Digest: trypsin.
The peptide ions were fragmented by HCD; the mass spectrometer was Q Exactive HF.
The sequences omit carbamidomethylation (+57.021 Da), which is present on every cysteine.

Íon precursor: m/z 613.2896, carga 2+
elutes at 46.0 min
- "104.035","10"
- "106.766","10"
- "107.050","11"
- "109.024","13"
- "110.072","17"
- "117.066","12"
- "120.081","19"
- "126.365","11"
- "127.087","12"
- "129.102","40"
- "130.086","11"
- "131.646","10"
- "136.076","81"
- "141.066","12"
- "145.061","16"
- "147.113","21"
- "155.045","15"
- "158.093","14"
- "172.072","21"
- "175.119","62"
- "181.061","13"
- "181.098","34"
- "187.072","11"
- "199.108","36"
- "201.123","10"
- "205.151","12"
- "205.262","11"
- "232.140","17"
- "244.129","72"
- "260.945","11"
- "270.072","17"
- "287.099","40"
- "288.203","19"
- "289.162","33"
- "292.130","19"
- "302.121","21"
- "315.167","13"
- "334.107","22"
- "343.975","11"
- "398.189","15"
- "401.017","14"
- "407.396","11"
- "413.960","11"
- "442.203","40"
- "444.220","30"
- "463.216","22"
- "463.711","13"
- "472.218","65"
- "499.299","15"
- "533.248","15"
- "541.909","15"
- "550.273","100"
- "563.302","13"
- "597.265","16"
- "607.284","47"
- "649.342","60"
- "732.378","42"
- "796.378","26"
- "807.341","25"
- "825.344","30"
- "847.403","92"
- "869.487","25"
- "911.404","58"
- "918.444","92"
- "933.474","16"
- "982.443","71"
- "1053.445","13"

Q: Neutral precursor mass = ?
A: 1224.565 Da, from (m/z − 1.00728) × 2.

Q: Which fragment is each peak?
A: 175.12: y1, 232.14: y2, 289.16: y3, 550.27: y5, 649.34: y6, 796.38: y7, 911.40: y8, 982.44: y9, 145.06: b2, 244.13: b3, 315.17: b4, 158.09: y1-NH3, 533.25: y5-NH3, 732.38: y7-CH4SO, 847.40: y8-CH4SO, 918.44: y9-CH4SO, 117.07: a2, 334.11: internal ADM[Oxidation], 120.08: immonium F

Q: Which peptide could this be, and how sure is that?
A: SGVADM[Oxidation]VNFGGR 90%